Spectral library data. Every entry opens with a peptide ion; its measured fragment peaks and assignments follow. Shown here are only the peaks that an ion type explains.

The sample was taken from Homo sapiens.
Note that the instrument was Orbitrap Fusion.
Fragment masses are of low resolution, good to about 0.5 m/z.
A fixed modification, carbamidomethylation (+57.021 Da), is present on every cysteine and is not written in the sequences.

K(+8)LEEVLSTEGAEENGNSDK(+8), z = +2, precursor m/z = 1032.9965
339.1 (0.341) (y3-H2O)
357.1 (0.237) (y3)
379.2 (0.197) (b3)
454.1 (0.196) (y4-NH3)
471.2 (0.436) (y4)
508.3 (0.274) (b4)
528.2 (0.378) (y5)
579.3 (0.448) (y11++ or a5)
589.4 (0.223) (b5-H2O)
590.4 (0.322) (b5-NH3)
607.4 (0.476) (b5)
642.3 (0.599) (y6)
692.4 (0.260) (a6)
720.4 (0.598) (b6)
721.4 (0.212) (b6 isotope)
771.3 (0.296) (y7)
890.4 (0.192) (b8-H2O)
900.3 (0.241) (y8)
971.4 (0.219) (y9)
1024.2 (0.634) (parent-H2O++)
1028.3 (0.583) (y10)
1029.4 (0.382) (y10 isotope)
1157.4 (0.495) (y11)
1158.4 (0.288) (y11 isotope)
1258.5 (0.409) (y12)
1345.5 (1.000) (y13)
1346.5 (0.935) (y13 isotope)
1406.6 (0.311) (b13-NH3)
1407.6 (0.249) (b13-NH3 isotope)
1458.6 (0.646) (y14)
1557.6 (0.211) (y15)
1558.6 (0.254) (y15 isotope)
Conf.: 0.99

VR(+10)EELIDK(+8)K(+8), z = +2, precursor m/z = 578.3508
137.0 (1.000) (y1-H2O)
155.1 (0.348) (y1)
248.1 (0.034) (b2-H2O)
249.1 (0.057) (b2-NH3)
266.2 (0.037) (b2)
273.2 (0.128) (y2-H2O)
291.2 (0.407) (y2)
395.2 (0.031) (b3)
406.2 (0.069) (y3)
496.2 (0.041) (a4)
506.2 (0.033) (b4-H2O)
524.3 (0.132) (b4)
525.2 (0.033) (b4 isotope)
569.4 (0.180) (parent-H2O++)
619.3 (0.052) (b5-H2O)
637.3 (0.226) (b5)
638.3 (0.071) (b5 isotope)
722.4 (0.140) (a6)
750.4 (0.253) (b6)
751.4 (0.103) (b6 isotope)
847.4 (0.025) (b7-H2O)
865.4 (0.930) (b7)
866.4 (0.584) (b7 isotope)
1001.5 (0.234) (b8)
1002.5 (0.169) (b8 isotope)
Conf.: 0.99

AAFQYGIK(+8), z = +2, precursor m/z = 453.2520
115.1 (0.431) (a2)
120.1 (1.000) (imm F)
136.1 (0.332) (imm Y)
143.1 (0.210) (b2)
155.1 (0.215) (y1)
268.1 (0.114) (y2)
325.2 (0.145) (y3)
444.3 (0.042) (parent-H2O++)
488.3 (0.325) (y4)
489.2 (0.058) (y4 isotope)
599.3 (0.194) (y5-NH3)
600.3 (0.080) (y5-NH3 isotope)
616.3 (0.131) (y5)
763.4 (0.210) (y6)
764.4 (0.054) (y6 isotope)
834.5 (0.059) (y7)
Conf.: 0.99

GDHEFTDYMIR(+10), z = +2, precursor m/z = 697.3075
136.1 (0.229) (imm Y)
155.0 (0.134) (b2-H2O)
167.1 (0.127) (y1-H2O)
185.1 (0.588) (y1)
282.1 (0.119) (a3)
292.1 (0.498) (b3-H2O)
298.1 (0.235) (y2)
310.1 (0.744) (b3)
411.1 (0.283) (a4)
429.2 (0.262) (y3)
439.1 (0.366) (b4)
440.0 (0.150) (b4 isotope)
592.4 (0.603) (y4)
593.4 (0.264) (y4 isotope)
611.3 (0.204) (y9++)
688.4 (0.240) (parent-H2O++)
707.4 (0.141) (y5)
808.3 (0.370) (y6)
955.4 (1.000) (y7)
956.4 (0.613) (y7 isotope)
1066.5 (0.121) (y8-H2O)
1084.4 (0.729) (y8)
1085.4 (0.383) (y8 isotope)
Conf.: 0.99